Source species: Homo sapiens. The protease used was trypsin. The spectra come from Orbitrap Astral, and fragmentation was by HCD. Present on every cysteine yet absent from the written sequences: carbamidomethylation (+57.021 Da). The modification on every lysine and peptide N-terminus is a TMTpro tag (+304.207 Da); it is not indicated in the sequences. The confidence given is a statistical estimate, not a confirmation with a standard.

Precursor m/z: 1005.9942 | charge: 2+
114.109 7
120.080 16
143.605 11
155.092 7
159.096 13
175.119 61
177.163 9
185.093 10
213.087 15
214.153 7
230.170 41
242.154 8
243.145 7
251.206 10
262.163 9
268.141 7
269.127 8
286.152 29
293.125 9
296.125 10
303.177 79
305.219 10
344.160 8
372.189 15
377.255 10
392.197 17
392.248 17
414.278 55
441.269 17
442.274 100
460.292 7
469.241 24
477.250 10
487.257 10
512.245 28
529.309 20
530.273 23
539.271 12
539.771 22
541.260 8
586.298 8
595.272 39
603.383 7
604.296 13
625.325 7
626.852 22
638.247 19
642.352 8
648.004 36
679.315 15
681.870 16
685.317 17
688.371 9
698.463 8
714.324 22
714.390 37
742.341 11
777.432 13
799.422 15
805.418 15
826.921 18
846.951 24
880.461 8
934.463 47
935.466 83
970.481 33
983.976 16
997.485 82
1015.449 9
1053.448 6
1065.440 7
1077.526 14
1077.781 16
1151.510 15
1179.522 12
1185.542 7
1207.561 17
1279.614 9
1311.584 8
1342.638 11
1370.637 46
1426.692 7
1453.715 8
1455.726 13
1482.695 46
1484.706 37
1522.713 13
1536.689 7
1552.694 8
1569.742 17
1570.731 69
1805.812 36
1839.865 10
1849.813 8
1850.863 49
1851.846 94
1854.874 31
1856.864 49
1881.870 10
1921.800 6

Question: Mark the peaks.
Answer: y1 = 175.119 | y2 = 303.177 | y5 = 642.352 | y6 = 805.418 | y7 = 934.463 | y13 = 1569.742 | b1 = 442.274 | b2 = 529.309 | b4 = 714.390 | b7 = 1077.526 | b7++ = 539.271 | b9++ = 685.317 | b10 = 1482.695 | y2-NH3 = 286.152 | y4-NH3 = 512.245 | y5-NH3 = 625.325 | y10-H2O = 1279.614 | y13-NH3 = 1552.694 | b7-H2O++ = 530.273 | b8-NH3++ = 595.272 | a1 = 414.278 | parent-NH3++ = 997.485 | imm F = 120.080

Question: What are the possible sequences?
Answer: HSGQFTDEYLPEQR (0.99)

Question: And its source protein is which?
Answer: Nidogen-2 (NID2, Q14112), residues 1344 to 1357.

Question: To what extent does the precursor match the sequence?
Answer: Error in ppm: -1.4 (calculated m/z 1005.9957).

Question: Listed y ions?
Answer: y1, y2, y5, y6, y7 and y13.